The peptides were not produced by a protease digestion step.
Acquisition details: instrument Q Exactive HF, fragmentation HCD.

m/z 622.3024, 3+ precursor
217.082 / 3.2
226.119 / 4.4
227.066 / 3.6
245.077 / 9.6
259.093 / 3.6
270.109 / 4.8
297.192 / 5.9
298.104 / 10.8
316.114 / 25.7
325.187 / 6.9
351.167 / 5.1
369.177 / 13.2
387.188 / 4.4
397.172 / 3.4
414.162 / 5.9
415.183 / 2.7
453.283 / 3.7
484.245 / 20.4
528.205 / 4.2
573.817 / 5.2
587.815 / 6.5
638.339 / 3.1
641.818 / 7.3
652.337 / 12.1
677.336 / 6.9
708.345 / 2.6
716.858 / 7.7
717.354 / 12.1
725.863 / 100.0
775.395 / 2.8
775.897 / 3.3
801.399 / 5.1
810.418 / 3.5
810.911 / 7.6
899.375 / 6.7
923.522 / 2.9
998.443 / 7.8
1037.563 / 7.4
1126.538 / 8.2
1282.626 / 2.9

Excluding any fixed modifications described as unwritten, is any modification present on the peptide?
No, none to report.

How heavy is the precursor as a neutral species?
First m/z − 1.00728, then × 3: 1863.885 Da.

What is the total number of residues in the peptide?
The peptide is 17 residues long.

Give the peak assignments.
414.162: y3; 528.205: y4; 899.375: y7; 998.443: y8; 1126.538: y9; 1282.626: y11; 641.818: y11^2; 677.336: y12^2; 725.863: y13^2; 775.395: y14^2; 810.911: y15^2; 245.077: b2; 316.114: b3; 415.183: b4; 259.093: y2-H2O; 716.858: y13-H2O^2; 227.066: b2-H2O; 298.104: b3-H2O; 397.172: b4-H2O; 217.082: a2; 387.188: a4; 226.119: int. PAG; 325.187: int. VPAG; 453.283: int. PAGVK; 717.354: y13-H2O^2 M+1; 775.897: y14^2 M+1

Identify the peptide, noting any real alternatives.
EDAVPAGVKVEEINHEE (very strong)